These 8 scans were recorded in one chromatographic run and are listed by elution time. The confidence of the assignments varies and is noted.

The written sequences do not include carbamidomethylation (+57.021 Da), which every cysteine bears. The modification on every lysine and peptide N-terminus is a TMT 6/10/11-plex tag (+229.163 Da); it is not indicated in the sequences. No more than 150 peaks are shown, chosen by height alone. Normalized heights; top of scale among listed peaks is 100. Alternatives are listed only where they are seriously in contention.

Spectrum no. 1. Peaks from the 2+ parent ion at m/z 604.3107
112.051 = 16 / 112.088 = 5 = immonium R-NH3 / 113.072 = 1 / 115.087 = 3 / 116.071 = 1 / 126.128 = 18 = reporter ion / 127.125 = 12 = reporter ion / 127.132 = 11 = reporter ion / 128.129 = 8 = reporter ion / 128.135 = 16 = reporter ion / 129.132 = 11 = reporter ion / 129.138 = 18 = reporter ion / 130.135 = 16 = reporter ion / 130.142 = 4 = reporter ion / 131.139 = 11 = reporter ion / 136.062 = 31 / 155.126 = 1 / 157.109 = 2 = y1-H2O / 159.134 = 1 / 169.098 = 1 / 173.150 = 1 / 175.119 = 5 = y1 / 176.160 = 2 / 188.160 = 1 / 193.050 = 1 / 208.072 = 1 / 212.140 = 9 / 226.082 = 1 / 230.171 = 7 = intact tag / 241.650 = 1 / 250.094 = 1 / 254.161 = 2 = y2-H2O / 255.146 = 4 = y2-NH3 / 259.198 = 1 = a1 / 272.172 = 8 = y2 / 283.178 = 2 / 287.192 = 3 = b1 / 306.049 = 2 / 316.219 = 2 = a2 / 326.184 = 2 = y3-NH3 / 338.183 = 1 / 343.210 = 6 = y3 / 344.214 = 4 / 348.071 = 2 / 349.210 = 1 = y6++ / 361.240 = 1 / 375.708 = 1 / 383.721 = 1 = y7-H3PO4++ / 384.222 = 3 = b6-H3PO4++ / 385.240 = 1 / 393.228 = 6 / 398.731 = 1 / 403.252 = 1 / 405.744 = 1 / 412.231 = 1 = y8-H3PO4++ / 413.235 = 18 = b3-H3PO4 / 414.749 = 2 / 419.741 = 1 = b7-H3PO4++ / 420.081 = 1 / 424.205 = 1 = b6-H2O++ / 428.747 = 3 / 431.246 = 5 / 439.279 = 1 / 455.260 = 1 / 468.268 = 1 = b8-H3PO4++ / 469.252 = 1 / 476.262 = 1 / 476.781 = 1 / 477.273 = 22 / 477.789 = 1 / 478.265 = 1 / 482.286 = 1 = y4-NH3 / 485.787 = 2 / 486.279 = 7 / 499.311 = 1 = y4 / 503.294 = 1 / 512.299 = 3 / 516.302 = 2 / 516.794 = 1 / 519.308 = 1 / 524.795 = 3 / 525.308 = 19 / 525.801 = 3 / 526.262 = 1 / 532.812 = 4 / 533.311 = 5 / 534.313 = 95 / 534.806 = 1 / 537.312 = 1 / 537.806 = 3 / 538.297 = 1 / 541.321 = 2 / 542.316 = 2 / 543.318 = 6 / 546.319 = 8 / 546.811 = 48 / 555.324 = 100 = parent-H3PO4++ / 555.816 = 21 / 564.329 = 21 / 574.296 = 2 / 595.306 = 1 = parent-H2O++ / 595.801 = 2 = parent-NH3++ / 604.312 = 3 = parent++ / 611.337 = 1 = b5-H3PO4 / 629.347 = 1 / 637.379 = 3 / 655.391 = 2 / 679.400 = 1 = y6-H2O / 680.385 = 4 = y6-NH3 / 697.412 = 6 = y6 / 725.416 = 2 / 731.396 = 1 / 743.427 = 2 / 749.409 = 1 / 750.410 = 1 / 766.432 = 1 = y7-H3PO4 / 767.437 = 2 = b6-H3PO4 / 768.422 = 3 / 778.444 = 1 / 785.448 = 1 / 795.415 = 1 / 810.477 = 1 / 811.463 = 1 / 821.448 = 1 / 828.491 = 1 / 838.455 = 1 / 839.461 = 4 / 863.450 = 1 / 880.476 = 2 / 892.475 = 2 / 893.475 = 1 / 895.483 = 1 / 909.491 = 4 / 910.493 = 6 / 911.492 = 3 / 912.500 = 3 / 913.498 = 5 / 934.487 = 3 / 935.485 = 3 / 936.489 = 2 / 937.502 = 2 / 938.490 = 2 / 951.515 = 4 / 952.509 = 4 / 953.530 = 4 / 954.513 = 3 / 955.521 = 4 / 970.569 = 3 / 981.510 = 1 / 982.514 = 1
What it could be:
1) GGS(+79.97)PTRAPR (prob. 99%)
Theoretical neutral mass: 1206.6073 Da
Precursor mass error: -0.4 ppm
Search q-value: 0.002
Neutral mass: 1206.607 Da

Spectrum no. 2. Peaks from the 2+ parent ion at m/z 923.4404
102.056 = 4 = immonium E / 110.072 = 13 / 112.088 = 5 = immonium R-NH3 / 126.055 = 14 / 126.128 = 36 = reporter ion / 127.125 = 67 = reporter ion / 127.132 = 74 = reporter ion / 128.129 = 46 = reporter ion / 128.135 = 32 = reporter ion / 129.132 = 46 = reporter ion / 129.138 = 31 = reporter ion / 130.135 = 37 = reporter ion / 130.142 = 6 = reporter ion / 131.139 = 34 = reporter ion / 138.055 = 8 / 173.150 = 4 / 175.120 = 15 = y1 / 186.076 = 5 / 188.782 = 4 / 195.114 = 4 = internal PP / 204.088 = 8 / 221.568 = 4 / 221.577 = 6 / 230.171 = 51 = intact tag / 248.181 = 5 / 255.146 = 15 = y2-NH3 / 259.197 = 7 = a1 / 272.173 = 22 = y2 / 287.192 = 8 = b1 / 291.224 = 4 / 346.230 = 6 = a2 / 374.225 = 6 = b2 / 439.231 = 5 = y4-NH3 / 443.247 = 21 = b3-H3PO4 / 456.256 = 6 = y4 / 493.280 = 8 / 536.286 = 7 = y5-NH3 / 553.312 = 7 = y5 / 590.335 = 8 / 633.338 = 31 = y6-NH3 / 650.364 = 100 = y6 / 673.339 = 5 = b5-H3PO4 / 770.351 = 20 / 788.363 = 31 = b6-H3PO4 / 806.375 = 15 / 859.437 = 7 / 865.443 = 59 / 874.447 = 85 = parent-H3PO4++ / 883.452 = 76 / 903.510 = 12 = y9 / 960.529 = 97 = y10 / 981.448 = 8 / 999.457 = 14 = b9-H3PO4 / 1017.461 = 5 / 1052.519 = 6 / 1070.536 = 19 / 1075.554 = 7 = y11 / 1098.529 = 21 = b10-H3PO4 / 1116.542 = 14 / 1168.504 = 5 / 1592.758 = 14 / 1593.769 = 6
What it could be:
1) GSS(+79.97)TEDGPGVPPPSPR (prob. 75%)
2) GSST(+79.97)EDGPGVPPPSPR (prob. 20%)
The fragments leave the site open.
Neutral mass: 1844.866 Da

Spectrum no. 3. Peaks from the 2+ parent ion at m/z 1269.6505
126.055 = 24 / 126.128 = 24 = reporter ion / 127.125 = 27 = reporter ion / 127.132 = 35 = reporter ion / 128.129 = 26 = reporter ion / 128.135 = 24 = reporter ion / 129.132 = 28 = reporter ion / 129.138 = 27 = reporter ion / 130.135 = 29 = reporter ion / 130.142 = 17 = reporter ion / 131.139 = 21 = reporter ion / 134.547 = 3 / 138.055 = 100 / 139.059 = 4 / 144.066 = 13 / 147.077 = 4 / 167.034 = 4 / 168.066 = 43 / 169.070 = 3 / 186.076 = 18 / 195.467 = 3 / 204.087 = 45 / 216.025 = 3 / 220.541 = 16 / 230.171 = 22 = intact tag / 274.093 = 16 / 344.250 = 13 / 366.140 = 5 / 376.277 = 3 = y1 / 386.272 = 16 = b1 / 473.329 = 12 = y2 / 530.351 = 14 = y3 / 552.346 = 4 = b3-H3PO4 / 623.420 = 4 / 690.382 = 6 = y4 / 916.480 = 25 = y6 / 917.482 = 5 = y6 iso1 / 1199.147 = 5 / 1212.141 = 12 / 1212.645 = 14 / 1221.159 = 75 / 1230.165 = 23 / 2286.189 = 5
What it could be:
1) RPS(+79.97)VTQGTGLSTQPECGPK (prob. 45%)
2) RPSVTQGTGLS(+79.97)TQPECGPK (prob. 10%)
3) RPSVT(+79.97)QGTGLSTQPECGPK (prob. 10%)
4) RPSVTQGTGLST(+79.97)QPECGPK (prob. 10%)
5) anything else (prob. 25%)
The fragments leave the site open.
Neutral mass: 2537.286 Da

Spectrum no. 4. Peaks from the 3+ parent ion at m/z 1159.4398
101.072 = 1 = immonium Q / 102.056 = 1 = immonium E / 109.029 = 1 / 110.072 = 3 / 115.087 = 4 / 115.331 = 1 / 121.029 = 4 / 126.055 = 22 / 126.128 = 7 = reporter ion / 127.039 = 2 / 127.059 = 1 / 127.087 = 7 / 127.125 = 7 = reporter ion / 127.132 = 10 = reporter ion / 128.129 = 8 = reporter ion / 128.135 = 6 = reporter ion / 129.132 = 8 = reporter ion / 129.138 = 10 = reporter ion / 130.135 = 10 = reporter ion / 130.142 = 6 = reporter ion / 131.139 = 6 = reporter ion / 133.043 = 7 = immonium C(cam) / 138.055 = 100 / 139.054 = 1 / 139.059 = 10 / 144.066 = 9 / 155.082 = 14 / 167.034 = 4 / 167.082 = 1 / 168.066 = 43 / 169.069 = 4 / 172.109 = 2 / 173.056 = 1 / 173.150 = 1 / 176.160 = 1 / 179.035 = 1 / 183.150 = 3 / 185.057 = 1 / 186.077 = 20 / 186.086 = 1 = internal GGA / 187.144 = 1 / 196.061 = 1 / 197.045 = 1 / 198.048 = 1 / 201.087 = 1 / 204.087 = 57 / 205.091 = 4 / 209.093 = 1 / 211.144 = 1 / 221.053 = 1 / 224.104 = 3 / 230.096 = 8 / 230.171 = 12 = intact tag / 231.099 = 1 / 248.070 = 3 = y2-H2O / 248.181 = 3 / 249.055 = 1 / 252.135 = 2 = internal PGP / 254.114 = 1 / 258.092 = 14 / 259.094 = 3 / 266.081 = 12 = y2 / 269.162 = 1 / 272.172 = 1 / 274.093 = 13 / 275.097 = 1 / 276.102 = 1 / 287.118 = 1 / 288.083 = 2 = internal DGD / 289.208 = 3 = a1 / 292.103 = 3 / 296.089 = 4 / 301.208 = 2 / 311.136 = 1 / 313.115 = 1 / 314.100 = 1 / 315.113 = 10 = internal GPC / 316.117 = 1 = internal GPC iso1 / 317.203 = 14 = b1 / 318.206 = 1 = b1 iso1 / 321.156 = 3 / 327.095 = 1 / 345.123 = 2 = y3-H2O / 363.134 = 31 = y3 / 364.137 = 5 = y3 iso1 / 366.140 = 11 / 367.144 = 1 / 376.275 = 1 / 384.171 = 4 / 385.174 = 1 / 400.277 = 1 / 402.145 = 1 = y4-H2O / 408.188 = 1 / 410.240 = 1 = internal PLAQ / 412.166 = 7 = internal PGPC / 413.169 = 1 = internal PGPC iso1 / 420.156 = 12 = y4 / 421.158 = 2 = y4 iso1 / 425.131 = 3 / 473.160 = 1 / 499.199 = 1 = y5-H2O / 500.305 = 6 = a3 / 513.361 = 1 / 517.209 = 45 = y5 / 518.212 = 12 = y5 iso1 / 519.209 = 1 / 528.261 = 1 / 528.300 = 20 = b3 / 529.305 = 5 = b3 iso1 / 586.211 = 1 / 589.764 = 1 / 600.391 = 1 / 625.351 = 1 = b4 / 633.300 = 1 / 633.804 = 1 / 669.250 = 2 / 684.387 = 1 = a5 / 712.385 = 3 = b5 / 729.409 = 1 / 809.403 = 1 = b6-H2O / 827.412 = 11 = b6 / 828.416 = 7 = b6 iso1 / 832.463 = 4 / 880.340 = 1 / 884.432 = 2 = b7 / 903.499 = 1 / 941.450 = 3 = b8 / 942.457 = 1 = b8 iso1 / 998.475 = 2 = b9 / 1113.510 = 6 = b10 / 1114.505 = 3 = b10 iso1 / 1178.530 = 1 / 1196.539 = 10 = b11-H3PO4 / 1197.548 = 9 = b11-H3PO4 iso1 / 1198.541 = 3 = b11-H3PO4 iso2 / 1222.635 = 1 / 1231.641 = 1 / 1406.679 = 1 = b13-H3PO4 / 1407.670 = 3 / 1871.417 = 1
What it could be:
1) SPNPSDGGGDT(+79.97)PLAQS(+79.97)DEEDGDDGGAEPGPCS (prob. 90%)
Theoretical neutral mass: 3475.2759 Da
Precursor mass error: +6.2 ppm
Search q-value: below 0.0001
Neutral mass: 3475.298 Da

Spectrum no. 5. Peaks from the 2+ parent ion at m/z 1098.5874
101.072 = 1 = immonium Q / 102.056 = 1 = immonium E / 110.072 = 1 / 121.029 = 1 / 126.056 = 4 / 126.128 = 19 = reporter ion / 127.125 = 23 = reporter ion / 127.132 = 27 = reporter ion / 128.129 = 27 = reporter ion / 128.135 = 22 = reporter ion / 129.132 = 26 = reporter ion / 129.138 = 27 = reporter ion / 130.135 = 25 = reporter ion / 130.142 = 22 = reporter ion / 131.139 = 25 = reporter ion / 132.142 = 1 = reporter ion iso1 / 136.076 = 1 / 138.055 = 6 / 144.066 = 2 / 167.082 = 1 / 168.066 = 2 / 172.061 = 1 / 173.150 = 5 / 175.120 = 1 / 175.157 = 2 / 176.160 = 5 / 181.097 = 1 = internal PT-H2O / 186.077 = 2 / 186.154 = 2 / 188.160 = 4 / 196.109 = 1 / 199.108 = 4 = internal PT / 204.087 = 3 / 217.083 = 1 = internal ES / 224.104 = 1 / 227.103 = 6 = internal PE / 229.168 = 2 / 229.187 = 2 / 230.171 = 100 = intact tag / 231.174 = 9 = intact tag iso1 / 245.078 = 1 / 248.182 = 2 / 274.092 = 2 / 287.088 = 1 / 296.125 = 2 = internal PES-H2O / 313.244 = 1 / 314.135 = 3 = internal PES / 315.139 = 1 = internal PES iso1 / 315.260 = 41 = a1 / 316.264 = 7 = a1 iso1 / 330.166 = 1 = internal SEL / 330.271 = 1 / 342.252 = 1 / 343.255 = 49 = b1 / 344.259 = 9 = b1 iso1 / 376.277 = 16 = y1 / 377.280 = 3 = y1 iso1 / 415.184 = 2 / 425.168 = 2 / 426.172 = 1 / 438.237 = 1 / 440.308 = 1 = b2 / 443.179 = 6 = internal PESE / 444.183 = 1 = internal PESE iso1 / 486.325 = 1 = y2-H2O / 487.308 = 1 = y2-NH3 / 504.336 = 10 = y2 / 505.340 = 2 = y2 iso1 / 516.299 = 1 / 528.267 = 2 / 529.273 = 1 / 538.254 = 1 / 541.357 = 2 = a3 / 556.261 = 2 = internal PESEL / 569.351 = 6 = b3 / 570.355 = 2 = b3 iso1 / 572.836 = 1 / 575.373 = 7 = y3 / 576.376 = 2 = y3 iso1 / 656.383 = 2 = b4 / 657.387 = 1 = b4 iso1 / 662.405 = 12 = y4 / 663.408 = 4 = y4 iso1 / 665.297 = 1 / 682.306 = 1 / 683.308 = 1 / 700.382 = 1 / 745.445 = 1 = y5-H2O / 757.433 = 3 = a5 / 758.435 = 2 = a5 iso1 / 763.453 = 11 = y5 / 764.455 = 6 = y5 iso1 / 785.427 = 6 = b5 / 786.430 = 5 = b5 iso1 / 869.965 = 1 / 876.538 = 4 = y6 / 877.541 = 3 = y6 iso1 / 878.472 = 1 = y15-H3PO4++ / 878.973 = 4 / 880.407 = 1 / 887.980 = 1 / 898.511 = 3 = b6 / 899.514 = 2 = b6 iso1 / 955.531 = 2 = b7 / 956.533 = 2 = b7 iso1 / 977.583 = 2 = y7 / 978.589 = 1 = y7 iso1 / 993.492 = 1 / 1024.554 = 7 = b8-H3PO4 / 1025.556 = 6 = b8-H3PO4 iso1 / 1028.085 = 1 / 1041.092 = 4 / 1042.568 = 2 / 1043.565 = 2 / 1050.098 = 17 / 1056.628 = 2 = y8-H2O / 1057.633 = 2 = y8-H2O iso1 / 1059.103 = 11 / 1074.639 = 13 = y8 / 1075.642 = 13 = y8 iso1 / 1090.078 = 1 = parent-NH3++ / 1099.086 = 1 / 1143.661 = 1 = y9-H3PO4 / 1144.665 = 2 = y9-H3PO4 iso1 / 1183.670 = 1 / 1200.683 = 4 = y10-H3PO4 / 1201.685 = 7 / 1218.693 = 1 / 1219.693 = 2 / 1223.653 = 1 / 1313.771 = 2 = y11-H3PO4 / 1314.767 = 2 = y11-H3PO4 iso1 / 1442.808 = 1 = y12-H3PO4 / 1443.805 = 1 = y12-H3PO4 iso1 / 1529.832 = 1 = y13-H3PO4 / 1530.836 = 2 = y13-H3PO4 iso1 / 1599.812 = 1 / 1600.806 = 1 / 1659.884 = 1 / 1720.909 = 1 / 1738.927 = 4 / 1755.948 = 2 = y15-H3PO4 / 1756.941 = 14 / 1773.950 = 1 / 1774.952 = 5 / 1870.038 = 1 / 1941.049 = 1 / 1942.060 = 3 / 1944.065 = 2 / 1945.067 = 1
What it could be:
1) IPESELGS(+79.97)PTLTSAQK (prob. 99%)
Theoretical neutral mass: 2195.1492 Da
Precursor mass error: +5.0 ppm
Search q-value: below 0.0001
Neutral mass: 2195.160 Da

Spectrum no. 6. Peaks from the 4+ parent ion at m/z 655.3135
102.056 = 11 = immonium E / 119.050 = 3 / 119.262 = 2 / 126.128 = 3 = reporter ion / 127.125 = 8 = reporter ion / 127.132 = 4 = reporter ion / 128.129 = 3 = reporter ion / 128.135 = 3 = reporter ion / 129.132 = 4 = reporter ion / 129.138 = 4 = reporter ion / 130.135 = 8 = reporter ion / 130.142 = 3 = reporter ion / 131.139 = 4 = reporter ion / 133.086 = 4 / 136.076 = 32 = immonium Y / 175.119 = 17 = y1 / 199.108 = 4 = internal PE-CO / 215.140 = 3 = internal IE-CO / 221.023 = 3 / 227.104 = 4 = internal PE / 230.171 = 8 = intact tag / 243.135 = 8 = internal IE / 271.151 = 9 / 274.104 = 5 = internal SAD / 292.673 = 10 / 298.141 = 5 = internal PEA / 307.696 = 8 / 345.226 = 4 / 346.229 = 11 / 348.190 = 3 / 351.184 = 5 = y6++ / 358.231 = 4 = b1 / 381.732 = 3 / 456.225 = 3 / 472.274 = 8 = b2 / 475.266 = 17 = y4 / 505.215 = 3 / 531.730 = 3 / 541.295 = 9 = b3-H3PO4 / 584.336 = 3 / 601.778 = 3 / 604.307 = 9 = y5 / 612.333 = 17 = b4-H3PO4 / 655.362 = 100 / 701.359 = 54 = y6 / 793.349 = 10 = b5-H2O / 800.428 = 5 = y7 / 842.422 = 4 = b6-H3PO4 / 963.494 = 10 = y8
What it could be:
1) QNS(+79.97)ATESADSIEIYVPEAQTR (prob. 95%)
Theoretical neutral mass: 2617.2112 Da
Precursor mass error: +5.2 ppm
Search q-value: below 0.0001
Neutral mass: 2617.225 Da

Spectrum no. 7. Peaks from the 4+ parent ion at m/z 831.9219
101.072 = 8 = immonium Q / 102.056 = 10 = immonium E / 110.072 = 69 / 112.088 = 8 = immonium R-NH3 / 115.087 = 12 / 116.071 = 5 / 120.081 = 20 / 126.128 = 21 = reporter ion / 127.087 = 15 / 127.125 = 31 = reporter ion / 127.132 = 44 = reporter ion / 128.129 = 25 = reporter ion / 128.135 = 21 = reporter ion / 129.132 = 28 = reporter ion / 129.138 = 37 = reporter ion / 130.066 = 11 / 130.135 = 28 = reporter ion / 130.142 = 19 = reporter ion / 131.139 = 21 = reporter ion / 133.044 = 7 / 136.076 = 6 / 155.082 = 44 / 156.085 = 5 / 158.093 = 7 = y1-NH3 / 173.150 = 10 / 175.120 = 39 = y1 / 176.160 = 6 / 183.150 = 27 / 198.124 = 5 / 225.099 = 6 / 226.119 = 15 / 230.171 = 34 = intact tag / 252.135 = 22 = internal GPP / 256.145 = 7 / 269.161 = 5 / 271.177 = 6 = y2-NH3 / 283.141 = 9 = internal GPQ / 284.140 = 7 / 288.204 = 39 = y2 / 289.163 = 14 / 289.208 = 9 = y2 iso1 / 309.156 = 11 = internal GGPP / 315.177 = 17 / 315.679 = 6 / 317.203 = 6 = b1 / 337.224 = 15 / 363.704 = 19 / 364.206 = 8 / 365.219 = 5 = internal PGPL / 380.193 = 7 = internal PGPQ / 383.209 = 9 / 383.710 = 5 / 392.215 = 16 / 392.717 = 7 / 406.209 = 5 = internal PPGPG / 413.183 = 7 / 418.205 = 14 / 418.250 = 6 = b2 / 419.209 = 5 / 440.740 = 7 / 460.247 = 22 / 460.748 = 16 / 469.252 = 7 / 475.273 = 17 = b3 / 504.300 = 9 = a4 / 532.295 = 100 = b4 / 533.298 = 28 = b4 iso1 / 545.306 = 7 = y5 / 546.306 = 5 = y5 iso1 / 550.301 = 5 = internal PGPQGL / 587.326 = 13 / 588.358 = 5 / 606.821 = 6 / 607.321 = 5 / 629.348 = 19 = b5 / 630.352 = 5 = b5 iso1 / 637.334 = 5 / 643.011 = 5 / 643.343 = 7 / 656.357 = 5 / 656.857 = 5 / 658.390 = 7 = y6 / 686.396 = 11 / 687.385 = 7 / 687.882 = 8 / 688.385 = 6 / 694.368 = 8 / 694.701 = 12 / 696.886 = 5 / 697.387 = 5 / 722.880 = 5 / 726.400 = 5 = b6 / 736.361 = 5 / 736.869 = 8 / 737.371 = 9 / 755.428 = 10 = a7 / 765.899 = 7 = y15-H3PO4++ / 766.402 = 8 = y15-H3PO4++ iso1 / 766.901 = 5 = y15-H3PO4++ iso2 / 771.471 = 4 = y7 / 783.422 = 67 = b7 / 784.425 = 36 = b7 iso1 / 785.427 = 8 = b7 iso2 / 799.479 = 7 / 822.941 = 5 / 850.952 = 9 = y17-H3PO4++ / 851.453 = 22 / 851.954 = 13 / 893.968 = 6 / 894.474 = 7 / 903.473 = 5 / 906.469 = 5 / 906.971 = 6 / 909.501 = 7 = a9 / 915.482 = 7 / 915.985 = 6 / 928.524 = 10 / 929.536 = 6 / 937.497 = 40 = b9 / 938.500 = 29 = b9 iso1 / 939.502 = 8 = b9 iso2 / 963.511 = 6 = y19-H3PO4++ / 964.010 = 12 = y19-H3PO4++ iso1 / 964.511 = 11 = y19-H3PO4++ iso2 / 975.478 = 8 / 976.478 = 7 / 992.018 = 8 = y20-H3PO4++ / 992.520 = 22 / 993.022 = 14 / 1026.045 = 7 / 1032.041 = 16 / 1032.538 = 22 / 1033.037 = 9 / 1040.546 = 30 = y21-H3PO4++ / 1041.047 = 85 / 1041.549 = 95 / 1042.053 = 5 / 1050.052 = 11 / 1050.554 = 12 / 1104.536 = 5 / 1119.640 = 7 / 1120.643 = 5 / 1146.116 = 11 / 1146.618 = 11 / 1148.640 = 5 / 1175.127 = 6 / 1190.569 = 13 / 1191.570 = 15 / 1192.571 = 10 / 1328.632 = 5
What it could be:
1) STGGPPGPGPLPGPQGLSS(+79.97)SSGSRELLGAELR (prob. 35%)
2) STGGPPGPGPLPGPQGLS(+79.97)SSSGSRELLGAELR (prob. 25%)
3) STGGPPGPGPLPGPQGLSSS(+79.97)SGSRELLGAELR (prob. 10%)
4) STGGPPGPGPLPGPQGLSSSS(+79.97)GSRELLGAELR (prob. 10%)
5) anything else (prob. 20%)
The fragments leave the site open.
Neutral mass: 3323.658 Da

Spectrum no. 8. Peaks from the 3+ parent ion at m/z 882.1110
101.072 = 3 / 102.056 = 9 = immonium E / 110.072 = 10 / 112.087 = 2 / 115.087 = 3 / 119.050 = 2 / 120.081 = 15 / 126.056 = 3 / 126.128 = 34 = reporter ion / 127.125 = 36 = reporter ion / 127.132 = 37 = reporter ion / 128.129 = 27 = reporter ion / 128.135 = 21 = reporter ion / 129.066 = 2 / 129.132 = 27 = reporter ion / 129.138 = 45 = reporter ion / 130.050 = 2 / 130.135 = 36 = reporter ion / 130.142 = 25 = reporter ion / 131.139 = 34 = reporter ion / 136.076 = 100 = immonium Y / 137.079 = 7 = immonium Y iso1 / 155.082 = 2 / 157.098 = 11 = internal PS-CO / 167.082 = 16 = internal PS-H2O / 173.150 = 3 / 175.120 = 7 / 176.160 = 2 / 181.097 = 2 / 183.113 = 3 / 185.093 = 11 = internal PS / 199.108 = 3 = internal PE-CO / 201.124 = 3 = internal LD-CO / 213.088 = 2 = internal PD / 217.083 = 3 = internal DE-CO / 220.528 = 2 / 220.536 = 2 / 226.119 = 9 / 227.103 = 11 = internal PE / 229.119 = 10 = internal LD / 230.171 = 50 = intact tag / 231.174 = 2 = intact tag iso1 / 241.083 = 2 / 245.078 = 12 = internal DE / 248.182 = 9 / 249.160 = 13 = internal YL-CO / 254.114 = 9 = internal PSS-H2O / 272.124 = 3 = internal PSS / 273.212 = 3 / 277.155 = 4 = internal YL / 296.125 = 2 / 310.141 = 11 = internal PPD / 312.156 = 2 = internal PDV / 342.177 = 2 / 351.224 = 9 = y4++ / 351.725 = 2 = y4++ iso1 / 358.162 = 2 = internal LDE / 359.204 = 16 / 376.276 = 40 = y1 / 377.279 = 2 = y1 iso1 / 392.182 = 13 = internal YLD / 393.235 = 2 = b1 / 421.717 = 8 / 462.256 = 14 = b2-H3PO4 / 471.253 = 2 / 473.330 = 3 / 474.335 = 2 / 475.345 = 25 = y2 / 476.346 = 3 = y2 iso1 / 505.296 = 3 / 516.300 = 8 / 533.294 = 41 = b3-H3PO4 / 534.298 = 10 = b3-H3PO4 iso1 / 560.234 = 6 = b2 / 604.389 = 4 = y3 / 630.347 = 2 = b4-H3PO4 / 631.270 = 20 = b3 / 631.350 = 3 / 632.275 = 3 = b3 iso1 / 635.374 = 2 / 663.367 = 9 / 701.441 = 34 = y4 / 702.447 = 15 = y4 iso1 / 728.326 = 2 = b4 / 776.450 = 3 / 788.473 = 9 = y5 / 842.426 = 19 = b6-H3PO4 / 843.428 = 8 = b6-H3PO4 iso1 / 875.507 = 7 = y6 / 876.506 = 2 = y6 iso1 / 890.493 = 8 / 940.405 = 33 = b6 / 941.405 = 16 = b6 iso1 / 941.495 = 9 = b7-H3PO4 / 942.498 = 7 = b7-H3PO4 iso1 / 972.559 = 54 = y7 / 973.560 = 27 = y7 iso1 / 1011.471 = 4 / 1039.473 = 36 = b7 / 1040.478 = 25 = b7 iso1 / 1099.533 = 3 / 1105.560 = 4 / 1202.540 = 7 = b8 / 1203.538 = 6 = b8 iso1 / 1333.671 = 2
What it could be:
1) YS(+79.97)APPDVYLDEIPSSPEVK (prob. 99%)
Theoretical neutral mass: 2643.3127 Da
Precursor mass error: -0.6 ppm
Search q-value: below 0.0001
Neutral mass: 2643.311 Da

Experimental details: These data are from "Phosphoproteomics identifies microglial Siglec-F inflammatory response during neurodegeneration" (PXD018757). The specimen is from Mus musculus. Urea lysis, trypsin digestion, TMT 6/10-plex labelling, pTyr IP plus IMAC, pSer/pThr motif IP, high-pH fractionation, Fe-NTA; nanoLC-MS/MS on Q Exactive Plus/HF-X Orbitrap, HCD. Sample details: method: TMT labelled, phosphopeptide enrichment, LC-MS/MS. Proteolysis was carried out with trypsin. The spectra were recorded with HCD fragmentation.